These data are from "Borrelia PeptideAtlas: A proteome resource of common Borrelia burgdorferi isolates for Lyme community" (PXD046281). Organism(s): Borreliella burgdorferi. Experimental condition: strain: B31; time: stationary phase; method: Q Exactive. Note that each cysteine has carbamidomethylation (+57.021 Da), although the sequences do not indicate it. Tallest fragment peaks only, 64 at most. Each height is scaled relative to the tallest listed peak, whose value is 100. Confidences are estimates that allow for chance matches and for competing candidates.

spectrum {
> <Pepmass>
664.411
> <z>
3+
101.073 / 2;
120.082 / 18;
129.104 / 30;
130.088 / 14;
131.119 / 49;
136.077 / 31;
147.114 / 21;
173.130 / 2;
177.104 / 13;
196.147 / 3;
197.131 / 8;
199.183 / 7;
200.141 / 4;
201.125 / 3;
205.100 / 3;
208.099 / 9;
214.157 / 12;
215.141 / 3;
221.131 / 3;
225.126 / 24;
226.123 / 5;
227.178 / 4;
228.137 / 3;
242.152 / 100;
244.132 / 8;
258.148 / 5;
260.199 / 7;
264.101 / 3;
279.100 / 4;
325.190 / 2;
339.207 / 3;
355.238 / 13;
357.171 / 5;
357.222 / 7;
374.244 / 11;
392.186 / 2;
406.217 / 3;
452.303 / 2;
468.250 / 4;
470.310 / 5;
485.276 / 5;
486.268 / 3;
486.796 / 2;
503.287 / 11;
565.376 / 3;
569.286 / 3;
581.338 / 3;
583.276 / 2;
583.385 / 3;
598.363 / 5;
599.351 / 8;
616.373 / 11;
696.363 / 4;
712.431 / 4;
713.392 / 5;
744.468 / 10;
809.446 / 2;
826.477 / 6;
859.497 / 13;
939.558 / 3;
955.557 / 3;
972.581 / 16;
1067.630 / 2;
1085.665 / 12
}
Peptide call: unknown
Observed mass: 1990.211 Da